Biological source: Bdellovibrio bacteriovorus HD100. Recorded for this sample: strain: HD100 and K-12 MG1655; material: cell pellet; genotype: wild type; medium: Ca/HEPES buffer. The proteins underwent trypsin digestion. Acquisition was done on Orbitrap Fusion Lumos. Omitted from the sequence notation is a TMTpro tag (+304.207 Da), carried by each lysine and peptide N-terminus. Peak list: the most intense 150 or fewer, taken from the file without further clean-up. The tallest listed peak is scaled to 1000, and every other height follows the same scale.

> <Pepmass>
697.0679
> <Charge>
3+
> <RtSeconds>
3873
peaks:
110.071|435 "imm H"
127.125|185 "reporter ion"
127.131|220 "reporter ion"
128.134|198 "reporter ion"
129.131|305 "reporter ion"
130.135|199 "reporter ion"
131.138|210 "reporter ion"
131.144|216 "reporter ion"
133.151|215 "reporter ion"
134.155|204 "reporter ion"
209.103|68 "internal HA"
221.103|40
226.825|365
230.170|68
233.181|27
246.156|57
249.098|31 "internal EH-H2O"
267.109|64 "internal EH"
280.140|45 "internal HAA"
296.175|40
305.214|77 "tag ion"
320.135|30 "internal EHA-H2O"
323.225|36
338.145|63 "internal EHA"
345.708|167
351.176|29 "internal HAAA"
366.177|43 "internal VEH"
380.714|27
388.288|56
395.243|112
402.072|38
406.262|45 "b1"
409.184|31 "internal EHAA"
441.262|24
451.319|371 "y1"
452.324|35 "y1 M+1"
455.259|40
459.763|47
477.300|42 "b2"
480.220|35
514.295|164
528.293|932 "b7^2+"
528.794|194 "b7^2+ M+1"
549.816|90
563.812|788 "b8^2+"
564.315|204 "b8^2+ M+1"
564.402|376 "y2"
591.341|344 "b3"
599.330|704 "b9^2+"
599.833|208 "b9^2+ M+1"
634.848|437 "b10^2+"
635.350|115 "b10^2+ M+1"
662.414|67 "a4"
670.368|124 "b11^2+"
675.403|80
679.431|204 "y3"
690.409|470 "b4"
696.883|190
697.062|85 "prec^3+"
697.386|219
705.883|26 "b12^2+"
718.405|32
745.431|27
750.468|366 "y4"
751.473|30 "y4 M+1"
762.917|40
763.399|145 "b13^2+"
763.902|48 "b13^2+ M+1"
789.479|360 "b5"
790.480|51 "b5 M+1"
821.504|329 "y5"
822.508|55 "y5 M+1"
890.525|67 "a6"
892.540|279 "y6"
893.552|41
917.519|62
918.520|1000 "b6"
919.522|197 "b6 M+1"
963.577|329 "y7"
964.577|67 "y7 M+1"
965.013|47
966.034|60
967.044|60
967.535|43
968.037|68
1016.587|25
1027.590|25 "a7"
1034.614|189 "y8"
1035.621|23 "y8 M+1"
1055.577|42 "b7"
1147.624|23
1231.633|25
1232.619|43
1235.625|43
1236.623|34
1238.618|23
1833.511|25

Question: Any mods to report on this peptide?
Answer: None to report.

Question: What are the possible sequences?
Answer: TANVVEHAAAAADLK
Chance of being right: 99%

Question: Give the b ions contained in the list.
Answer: b1, b2, b3, b4, b5, b6, b7, b8, b9, b10, b11, b12 and b13.